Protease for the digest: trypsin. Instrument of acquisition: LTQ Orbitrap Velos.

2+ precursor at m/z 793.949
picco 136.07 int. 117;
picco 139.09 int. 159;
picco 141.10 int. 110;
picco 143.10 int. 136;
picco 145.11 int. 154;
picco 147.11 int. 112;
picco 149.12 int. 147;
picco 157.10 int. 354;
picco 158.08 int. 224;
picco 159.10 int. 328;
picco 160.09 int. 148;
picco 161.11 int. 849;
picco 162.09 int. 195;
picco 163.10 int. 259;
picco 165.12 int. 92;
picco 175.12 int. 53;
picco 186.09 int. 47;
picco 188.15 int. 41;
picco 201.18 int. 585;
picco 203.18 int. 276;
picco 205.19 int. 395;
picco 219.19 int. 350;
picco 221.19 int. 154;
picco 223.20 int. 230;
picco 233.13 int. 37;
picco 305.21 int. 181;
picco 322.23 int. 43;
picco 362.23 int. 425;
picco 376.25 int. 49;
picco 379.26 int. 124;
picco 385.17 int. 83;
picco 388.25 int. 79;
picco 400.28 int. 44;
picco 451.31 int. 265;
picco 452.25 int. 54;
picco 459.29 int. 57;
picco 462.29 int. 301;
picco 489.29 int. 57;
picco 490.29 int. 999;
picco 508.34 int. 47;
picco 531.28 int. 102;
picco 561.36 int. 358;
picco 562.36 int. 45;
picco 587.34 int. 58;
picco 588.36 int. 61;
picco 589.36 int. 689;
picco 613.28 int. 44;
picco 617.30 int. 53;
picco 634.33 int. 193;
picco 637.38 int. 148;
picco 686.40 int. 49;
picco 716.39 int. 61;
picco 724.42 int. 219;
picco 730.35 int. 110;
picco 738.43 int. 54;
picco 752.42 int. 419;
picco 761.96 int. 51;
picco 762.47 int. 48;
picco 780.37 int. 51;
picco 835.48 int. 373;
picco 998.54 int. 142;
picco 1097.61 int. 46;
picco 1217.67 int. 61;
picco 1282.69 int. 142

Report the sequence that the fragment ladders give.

Neutral precursor mass: 1585.883 Da, from m/z 793.949 at charge 2+.

y ladder, starting at 19.018 for water plus a proton, read from the C-terminus:
y1 451.31: +432.29 = K(+304.21)
y? 637.38: +186.07 = perhaps W, or A + D, or E + G (order unknown)
y? 738.43: +101.05 = T
y? 835.48: +97.05 = P
y? 998.54: +163.06 = Y
y? 1097.61: +99.07 = V
Difference between MH+ and the last y ion: 489.28 = perhaps A + N, or G + Q, after taking off the terminal +304.21 (order unknown)

b series from the N-terminal end, starting value H+ (1.007):
b1 362.23: +361.22 = G with the terminal +304.21
b2 490.29: +128.06 = Q
b3 589.36: +99.07 = V
b4 752.42: +163.06 = Y

That gives [+304.2054]-GQVYPT[186.07]K[+304.2054]; these steps do not settle the rest.

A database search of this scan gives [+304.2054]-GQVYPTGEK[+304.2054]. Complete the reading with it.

186.07: GE, 186.064 by calculation
Whole peptide: calculated 1585.893 Da, measured 1585.883.

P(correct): 99%
Peak annotations:
  490.29 b(2)
  589.36 b(3)
  362.23 b(1)
  752.42 b(4)
  835.48 y(5)
  561.36 a(3)
  462.29 a(2)
  451.31 y(1)
  724.42 a(4)
  305.21 whole tag
  637.38 y(3)
  998.54 y(6)
  136.07 immonium Y
  385.17 int. PTGE
  738.43 y(4)
  1097.61 y(7)